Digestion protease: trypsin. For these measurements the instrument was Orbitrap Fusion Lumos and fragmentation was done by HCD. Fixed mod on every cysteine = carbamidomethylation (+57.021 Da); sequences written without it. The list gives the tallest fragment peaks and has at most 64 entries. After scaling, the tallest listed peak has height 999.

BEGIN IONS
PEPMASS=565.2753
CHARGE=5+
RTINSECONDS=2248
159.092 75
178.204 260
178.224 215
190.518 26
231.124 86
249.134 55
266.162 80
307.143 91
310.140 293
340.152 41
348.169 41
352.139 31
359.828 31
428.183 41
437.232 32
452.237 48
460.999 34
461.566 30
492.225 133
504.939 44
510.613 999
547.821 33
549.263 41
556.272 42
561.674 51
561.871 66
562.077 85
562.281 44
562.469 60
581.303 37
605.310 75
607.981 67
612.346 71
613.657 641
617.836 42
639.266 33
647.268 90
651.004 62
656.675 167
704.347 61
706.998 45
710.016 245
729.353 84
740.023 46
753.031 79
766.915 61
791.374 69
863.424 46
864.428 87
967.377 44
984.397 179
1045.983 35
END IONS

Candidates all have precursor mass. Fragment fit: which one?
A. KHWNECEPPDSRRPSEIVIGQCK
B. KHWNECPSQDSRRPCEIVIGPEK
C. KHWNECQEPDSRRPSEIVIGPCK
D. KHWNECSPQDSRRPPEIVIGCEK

KHWNECEPPDSRRPSEIVIGQCK (A).

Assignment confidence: very strong
Peak annotations: {"510.613": "y13+++", "613.657": "y16+++", "310.140": "internal PPD", "710.016": "y18+++", "984.397": "b7+", "656.675": "y17+++", "492.225": "y4+", "307.143": "y2+", "647.268": "b10++", "562.077": "parent-NH3^5 M+1", "266.162": "b2+", "753.031": "y19+++", "159.092": "imm(W)", "605.310": "y5+", "561.871": "parent-NH3^5", "249.134": "b2-NH3+", "561.674": "parent-H2O^5", "452.237": "b3+", "740.023": "b18+++", "706.998": "b17+++", "967.377": "b7-NH3+", "562.281": "parent-NH3^5 M+2", "348.169": "b5++", "549.263": "b4-NH3+", "428.183": "b6++", "581.303": "y15+++"}